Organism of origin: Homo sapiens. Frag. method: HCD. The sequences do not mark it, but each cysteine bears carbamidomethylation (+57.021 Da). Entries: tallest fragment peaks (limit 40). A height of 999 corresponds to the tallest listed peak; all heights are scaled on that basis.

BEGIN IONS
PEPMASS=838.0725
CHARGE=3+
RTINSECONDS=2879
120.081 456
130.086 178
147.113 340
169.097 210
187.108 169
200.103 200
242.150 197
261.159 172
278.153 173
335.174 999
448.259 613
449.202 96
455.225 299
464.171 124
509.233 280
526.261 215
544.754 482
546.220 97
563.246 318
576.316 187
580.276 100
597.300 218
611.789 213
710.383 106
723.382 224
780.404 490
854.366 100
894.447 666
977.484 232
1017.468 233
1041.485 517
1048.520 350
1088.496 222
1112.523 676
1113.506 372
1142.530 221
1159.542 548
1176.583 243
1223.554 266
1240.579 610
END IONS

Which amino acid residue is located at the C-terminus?
Lysine (K).

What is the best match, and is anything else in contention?
VSFDNPASAQAAIQAM(+15.99)NGFQIGMK
Estimated probability: 0.99

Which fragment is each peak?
[(147.113, "y1"), (278.153, "y2"), (335.174, "y3"), (448.259, "y4"), (576.316, "y5"), (723.382, "y6"), (780.404, "y7"), (894.447, "y8"), (1041.485, "y9"), (1112.523, "y10"), (1240.579, "y11"), (187.108, "b2"), (449.202, "b4"), (563.246, "b5"), (1017.468, "b10"), (1088.496, "b11"), (1159.542, "b12"), (130.086, "y1-NH3"), (977.484, "y9-CH4SO"), (1048.520, "y10-CH4SO"), (1176.583, "y11-CH4SO"), (1223.554, "y11-NH3"), (169.097, "b2-H2O"), (546.220, "b5-NH3"), (200.103, "AQ internal"), (242.150, "IQ internal"), (455.225, "PASAQ internal"), (526.261, "PASAQA internal"), (120.081, "imm(F)")]

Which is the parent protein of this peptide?
CUGBP Elav-like family member 3 (CELF3, Q5SZQ8), residues 426 to 449 (not unique: other genes encoding it, 1).

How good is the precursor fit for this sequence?
Compared with the calculated m/z (838.0702), the error amounts to +2.8 ppm.